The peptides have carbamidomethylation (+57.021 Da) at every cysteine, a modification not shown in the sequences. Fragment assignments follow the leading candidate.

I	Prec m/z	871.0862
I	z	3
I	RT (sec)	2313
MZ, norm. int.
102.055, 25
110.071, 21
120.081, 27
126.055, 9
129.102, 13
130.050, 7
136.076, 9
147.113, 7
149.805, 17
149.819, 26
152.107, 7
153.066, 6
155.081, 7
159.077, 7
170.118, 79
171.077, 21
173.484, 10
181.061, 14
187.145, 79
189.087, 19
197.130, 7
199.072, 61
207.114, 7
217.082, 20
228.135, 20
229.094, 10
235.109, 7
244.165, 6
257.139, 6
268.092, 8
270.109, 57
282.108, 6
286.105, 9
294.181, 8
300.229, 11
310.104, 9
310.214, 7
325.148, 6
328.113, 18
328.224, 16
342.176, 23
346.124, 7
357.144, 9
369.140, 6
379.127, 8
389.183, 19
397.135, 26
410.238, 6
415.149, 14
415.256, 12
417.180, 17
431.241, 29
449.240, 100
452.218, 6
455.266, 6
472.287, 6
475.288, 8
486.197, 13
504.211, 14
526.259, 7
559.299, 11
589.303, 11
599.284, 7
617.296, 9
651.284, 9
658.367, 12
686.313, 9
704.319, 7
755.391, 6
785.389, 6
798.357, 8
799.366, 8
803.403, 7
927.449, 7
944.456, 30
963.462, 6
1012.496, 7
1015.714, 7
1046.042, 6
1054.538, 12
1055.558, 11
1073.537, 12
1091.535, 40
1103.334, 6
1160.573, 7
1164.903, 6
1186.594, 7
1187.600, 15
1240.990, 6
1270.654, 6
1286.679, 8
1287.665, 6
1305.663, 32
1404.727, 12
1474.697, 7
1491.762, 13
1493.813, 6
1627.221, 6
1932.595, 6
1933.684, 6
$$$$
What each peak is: {"147.11": "y1", "294.18": "y2", "431.24": "y3", "559.30": "y4", "658.37": "y5", "944.46": "y8", "1091.54": "y9", "1305.66": "y10", "1404.73": "y11", "1491.76": "y12", "1054.54": "y18 2+", "217.08": "b2", "346.12": "b3", "129.10": "y1-H2O", "755.39": "y6-H2O", "199.07": "b2-H2O", "328.11": "b3-H2O", "415.15": "b4-H2O", "102.06": "a1", "189.09": "a2", "270.11": "internal PGD", "417.18": "internal PGDF", "504.21": "internal PGDFS", "617.30": "internal PGDFSL", "110.07": "imm H", "120.08": "imm F"}
Proposed peptide: ESESAPGDFSLSVK[hydroxyisobutyryl]FGNDVQHFK
Confidence: 0.90
Calculated mass: 2610.2238 Da; Intensity explained: 37%; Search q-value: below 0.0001; Source protein: Growth factor receptor-bound protein 2 (Grb2, Q60631); Residues: 87-109; Species: Mus musculus

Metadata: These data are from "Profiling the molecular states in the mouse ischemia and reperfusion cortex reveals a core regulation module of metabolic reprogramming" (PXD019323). The sample comes from Mus musculus. For digestion, trypsin was used. Peptides were fragmented with HCD and the spectra were recorded on Q Exactive Plus.